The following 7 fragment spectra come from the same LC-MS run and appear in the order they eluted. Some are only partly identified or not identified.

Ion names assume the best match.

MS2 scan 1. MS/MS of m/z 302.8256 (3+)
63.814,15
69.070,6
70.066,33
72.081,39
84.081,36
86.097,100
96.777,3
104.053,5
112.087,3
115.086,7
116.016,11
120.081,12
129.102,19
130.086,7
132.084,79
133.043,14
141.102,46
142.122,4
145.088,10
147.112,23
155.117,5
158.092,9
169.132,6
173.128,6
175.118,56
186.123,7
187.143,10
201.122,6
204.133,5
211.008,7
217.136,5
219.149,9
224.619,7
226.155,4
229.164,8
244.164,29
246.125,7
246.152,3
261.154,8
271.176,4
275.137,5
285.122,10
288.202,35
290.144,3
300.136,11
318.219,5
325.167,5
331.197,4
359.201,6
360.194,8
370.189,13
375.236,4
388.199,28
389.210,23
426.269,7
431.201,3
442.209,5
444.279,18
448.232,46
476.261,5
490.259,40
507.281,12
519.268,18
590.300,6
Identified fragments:
* 175.118 = y1 +R
* 288.202 = y2 +L
* 448.232 = y3 +C(+57.02)
* 224.619 = y3^2
* 519.268 = y4 +A
* 590.300 = y5 +A
* 186.123 = b1 +(+57.02)-K
* 388.199 = b3 +MA
* 158.092 = y1-NH3
* 271.176 = y2-NH3
* 431.201 = y3-NH3
* 300.136 = b2-NH3
* 370.189 = b3-H2O
* 442.209 = b4-NH3
* 84.081 = imm(K-NH3)
* 86.097 = imm(L/I)
* 104.053 = imm(M)
* 112.087 = imm(R-NH3)
* 133.043 = imm(C(cam))
Proposed sequence: (+57.02)-KMAAC(+57.02)LR
Estimated confidence: 0.45
Runners-up: KM(+57.02)AAC(+57.02)LR (0.25); K(+57.02)MAAC(+57.02)LR (0.20)
The peaks do not settle the modification site.
Precursor neutral mass: 905.455 Da

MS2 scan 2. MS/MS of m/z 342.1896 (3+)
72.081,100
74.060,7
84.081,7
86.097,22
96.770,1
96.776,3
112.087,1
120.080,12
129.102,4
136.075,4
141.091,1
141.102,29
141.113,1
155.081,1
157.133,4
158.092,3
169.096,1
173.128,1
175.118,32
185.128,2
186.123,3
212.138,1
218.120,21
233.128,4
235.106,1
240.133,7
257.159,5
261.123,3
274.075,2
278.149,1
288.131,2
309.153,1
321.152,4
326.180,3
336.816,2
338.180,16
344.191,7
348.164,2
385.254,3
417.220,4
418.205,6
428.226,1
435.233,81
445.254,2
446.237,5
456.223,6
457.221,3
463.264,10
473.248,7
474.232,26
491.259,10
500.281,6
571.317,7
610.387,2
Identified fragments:
* 175.118 = y1 +R
* 338.180 = y2 +Y
* 435.233 = y3 +P
* 218.120 = y3^2
* 186.123 = b1 +(+57.02)-K
* 257.159 = b2 +A
* 344.191 = b3 +S
* 491.259 = b4 +F
* 158.092 = y1-NH3
* 321.152 = y2-NH3
* 417.220 = y3-H2O
* 418.205 = y3-NH3
* 240.133 = b2-NH3
* 120.080 = b2-H2O^2
* 326.180 = b3-H2O
* 473.248 = b4-H2O
* 474.232 = b4-NH3
* 463.264 = a4
* 233.128 = int. PY-CO
* 235.106 = int. SF
* 261.123 = int. PY
* 72.081 = imm(V)
* 84.081 = imm(K-NH3)
* 112.087 = imm(R-NH3)
* 136.075 = imm(Y)
Proposed sequence: (+57.02)-KASFVPYR
Estimated confidence: 0.80
Runners-up: K(+57.02)ASFVPYR (0.10)
The peaks do not settle the modification site.
Precursor neutral mass: 1023.547 Da

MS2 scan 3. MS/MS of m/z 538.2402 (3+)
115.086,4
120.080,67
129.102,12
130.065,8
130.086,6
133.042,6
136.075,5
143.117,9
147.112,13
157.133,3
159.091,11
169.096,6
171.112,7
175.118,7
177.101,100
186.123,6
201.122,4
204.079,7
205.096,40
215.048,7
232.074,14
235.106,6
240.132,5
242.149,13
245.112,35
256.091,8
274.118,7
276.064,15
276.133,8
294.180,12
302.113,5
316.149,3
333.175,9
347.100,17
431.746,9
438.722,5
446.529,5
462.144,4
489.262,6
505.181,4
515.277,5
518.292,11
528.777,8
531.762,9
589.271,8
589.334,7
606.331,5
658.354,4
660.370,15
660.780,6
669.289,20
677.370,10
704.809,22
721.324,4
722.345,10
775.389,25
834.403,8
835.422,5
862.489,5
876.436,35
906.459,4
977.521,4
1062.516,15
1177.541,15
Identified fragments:
* 147.112 = y1 +K
* 333.175 = y3 +GE
* 518.292 = y4 +K(+57.02)
* 660.370 = y6 +AA
* 775.389 = y7 +D
* 876.436 = y8 +T
* 438.722 = y8^2
* 1062.516 = y9 +W
* 531.762 = y9^2
* 1177.541 = y10 +D
* 589.271 = y10^2
* 446.529 = y11^3 +C(+57.02)
* 704.809 = y12^2 +A
* 205.096 = b2 +GF
* 276.133 = b3 +A
* 129.102 = y1-H2O
* 130.086 = y1-NH3
* 316.149 = y3-NH3
* 660.780 = y11-NH3^2
* 177.101 = a2
* 204.079 = int. AC(+57.02)-CO
* 232.074 = int. AC(+57.02)
* 274.118 = int. DW-CO
* 276.064 = int. C(+57.02)D
* 302.113 = int. DW
* 347.100 = int. AC(+57.02)D
* 462.144 = int. C(+57.02)DW
* 120.080 = imm(F)
* 133.042 = imm(C(cam))
* 159.091 = imm(W)
Proposed sequence: GFAC(+57.02)DWTDAAK(+57.02)GEK
Estimated confidence: 0.70
Runners-up: none
Precursor neutral mass: 1611.699 Da

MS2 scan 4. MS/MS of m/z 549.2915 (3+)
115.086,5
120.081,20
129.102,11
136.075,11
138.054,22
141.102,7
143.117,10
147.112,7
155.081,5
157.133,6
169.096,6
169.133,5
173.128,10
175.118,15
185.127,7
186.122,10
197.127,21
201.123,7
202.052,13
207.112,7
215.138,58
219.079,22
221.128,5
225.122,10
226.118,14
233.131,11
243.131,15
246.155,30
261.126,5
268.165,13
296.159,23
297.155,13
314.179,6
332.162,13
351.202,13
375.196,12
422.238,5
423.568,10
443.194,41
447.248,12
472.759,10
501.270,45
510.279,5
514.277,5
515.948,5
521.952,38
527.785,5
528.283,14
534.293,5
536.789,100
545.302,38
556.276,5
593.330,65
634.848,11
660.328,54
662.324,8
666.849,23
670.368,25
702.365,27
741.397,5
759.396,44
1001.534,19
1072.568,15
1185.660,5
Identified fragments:
* 175.118 = y1 +R
* 246.155 = y2 +A
* 375.196 = y3 +E
* 545.302 = y5 +GL
* 660.328 = y6 +D
* 759.396 = y7 +V
* 472.759 = y8^2 +K(+57.02)
* 1001.534 = y9 +G
* 501.270 = y9^2
* 1072.568 = y10 +A
* 536.789 = y10^2
* 1185.660 = y11 +I
* 593.330 = y11^2
* 666.849 = y12^2 +M(+15.99)
* 702.365 = y13^2 +A
* 243.131 = b2 +EL
* 527.785 = y10-H2O^2
* 634.848 = y12-CH4SO^2
* 670.368 = y13-CH4SO^2
* 225.122 = b2-H2O
* 296.159 = b3-H2O
* 443.194 = b4-H2O
* 556.276 = b5-H2O
* 215.138 = a2
* 157.133 = int. LA-CO
* 185.127 = int. LA
* 219.079 = int. AM(+15.99)
* 233.131 = int. M(+15.99)I-CO
* 261.126 = int. M(+15.99)I
* 314.179 = int. AGK(+57.02)
* 332.162 = int. LAM(+15.99)
Proposed sequence: ELAM(+15.99)IAGK(+57.02)VDGLEAR
Estimated confidence: 0.90
Runners-up: none
Formula: C69H120N20O24S
Precursor neutral mass: 1644.853 Da
Stretches of unproven order: E1-L2, G11-L12

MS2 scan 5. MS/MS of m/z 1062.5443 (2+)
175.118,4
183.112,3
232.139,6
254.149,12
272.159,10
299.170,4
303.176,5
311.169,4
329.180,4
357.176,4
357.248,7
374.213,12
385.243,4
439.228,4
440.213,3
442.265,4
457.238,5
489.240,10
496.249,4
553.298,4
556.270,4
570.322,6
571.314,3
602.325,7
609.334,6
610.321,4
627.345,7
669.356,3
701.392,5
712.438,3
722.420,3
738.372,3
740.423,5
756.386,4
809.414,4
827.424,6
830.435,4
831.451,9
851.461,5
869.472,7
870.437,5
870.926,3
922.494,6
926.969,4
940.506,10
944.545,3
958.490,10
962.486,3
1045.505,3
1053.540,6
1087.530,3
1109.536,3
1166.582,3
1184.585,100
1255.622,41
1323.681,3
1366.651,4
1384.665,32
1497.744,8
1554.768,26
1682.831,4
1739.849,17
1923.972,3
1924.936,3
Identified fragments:
* 1323.681 = y12
* 827.424 = y16^2
* 357.176 = b3 +LDQ
* 571.314 = b5 +LT
* 553.298 = b5-H2O
* 610.321 = b6-H2O
* 809.414 = b16-H2O^2
* 329.180 = a3
* 1053.540 = precursor-NH3^2
Proposed sequence: LDQLTGTAVSTSPINHQLMP at M+1
Estimated confidence: 0.60
Runners-up: RQHEQLVSTASVRQEAER (0.10)
More than one sequence is compatible with the scan.
Precursor neutral mass: 2123.074 Da (M+1 peak)

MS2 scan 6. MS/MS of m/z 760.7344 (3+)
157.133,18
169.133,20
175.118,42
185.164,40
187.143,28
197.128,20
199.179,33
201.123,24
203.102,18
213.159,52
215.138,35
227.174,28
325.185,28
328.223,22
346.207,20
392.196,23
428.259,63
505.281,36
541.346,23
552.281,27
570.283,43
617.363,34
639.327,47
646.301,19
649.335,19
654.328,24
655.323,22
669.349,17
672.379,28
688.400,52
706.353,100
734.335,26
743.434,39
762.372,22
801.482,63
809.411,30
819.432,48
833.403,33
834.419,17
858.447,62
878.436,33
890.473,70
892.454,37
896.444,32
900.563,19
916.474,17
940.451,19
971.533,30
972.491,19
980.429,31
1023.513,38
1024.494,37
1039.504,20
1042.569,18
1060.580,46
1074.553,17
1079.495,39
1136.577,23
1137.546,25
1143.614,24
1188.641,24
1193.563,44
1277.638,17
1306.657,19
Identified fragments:
* 175.118 = y1 +R
* 649.335 = y5
* 706.353 = y6 +G
* 819.432 = y7 +L
* 890.473 = y8 +A
* 1060.580 = y10 +GI
* 1188.641 = y11 +Q
* 197.128 = b2 +PV
* 570.283 = b6
* 809.411 = b9 +PAA
* 896.444 = b10 +S
* 1277.638 = b14
* 1042.569 = y10-H2O
* 552.281 = b6-H2O
* 878.436 = b10-H2O
* 1074.553 = b12-H2O
* 169.133 = a2
* 325.185 = int. PVQ
Proposed sequence: PVSNTAPAASPVQGIALGMIETR
Estimated confidence: 0.99
Runners-up: none
Formula: C98H166N28O32S
Precursor neutral mass: 2279.181 Da
Stretches of unproven order: P1-V2, S3-A6, P7-A9, P11-V12, M19-T22

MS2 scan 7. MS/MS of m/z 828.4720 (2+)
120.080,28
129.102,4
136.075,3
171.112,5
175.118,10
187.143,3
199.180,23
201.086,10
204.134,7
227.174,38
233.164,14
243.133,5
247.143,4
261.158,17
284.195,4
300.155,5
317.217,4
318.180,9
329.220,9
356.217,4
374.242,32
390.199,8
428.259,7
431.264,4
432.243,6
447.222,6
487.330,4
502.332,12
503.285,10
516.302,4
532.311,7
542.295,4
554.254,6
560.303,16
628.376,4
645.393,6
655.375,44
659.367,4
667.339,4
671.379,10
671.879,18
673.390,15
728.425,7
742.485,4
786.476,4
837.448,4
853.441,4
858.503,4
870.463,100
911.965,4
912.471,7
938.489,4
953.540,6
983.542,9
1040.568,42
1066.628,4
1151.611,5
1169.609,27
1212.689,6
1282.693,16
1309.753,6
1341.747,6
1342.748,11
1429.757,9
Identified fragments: none
Proposed sequence: unassigned
Precursor neutral mass: 1654.929 Da

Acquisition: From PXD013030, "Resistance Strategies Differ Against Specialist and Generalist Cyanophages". Proteins extracted in 2% SDC with sonication, reduced, alkylated and digested twice with trypsin, desalted on C18 tips; label-free reverse-phase nanoLC (180 min gradient) on a Q Exactive Plus, positive mode, top-10 HCD. The proteins underwent trypsin digestion. Peptides were fragmented with HCD.